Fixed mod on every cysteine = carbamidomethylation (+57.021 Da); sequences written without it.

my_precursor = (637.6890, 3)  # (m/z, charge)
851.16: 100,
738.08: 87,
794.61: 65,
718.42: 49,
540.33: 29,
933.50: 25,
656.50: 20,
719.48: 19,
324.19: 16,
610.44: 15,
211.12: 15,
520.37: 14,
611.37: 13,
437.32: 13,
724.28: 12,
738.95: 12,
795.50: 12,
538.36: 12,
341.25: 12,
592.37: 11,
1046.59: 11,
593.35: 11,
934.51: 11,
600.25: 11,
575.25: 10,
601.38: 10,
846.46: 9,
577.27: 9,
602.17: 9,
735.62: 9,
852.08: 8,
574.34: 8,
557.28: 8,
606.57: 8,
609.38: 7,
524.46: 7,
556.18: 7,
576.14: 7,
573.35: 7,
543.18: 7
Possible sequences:
* (+26)-ALLIYGTAVSTAIAPHMR (prob. 80%)
Precursor neutral mass: 1910.045 Da
Matched peaks: 540.33 [y4], 724.28 [y6], 577.27 [y11++], 656.50 [y13++], 738.08 [y14++], 794.61 [y15++], 851.16 [y16++], 211.12 [b2], 324.19 [b3], 437.32 [b4], 600.25 [b5]

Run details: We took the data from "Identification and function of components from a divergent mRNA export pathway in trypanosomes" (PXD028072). Sample organism: Trypanosoma cruzi Dm28c. Recorded for this sample: strain: Dm28c; treatment: pull-down bait TcSub2. The digesting enzyme was trypsin. Mass spectrometer used: LTQ Orbitrap XL ETD. Fragments were measured at unit resolution, so match them within 0.5 m/z.